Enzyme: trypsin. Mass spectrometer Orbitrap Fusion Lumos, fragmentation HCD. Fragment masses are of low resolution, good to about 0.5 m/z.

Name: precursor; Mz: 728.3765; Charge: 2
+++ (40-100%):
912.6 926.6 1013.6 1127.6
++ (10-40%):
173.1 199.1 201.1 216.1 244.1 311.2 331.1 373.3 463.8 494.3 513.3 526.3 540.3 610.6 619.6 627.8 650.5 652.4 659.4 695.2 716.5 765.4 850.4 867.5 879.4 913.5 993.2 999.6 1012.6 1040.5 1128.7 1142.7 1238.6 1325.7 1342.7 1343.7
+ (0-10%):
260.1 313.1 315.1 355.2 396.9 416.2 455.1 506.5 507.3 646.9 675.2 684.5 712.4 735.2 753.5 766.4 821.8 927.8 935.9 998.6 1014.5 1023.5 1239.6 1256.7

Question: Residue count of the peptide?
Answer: Peptide length = 12 residues.

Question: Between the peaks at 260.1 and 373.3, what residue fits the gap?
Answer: It works out to 113.2, which fits leucine or isoleucine (L/I) (residue mass 113.1).

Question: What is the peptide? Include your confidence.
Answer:
  ISQSQFDNYLLK (99%)

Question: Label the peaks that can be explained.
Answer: y9+ (1127.6), y7+ (912.6), y9+ isotope (1128.7), b2+ (201.1), y6+ (765.4), y7+ isotope (913.5), y11+ isotope (1343.7), y5+ (650.5), y11+ (1342.7), b3-H2O+ (311.2), y3+ (373.3), a2+ (173.1), y8+ (1040.5), y11-NH3+ (1325.7), b5-H2O+ (526.3), b4+ (416.2), y3-H2O+ (355.2), y6+ isotope (766.4), y2+ (260.1)

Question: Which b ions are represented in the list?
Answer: b2 and b4.

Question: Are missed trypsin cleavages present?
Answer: Count: 0.

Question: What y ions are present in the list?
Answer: y2, y3, y5, y6, y7, y8, y9 and y11.

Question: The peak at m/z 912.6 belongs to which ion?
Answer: You are looking at y7+ at m/z 912.6, which corresponds to the last 7 residues (FDNYLLK), charge 1+.